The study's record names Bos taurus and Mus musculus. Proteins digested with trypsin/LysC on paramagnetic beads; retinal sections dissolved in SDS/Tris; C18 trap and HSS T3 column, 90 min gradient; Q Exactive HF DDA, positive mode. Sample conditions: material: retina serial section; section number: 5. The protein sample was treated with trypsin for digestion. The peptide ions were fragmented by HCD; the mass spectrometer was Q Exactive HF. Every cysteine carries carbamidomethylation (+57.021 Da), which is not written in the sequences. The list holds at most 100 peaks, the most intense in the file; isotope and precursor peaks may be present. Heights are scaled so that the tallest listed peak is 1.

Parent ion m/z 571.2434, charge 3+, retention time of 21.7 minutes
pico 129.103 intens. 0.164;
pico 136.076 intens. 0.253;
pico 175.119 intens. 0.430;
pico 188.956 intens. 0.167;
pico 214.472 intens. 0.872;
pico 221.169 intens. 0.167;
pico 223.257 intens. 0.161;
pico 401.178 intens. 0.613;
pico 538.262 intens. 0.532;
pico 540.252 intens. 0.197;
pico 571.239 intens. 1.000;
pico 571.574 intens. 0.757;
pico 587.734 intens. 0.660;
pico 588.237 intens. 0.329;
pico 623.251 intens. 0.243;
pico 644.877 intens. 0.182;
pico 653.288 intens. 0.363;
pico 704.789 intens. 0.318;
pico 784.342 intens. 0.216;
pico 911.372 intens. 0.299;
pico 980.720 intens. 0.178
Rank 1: RDREEDEEDAYER
Confidence: very high
Modifications: none
Precursor error: +0.1 ppm
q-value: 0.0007
Measured neutral mass: 1710.708 Da
Fragment assignments:
- 175.119: y1+
- 538.262: y4+
- 653.288: y5+
- 911.372: y7+
- 401.178: b6++
- 587.734: b9++
- 623.251: b10++
- 704.789: b11++
- 540.252: b4-NH3+
- 136.076: imm Y
- 588.237: b9++ isotope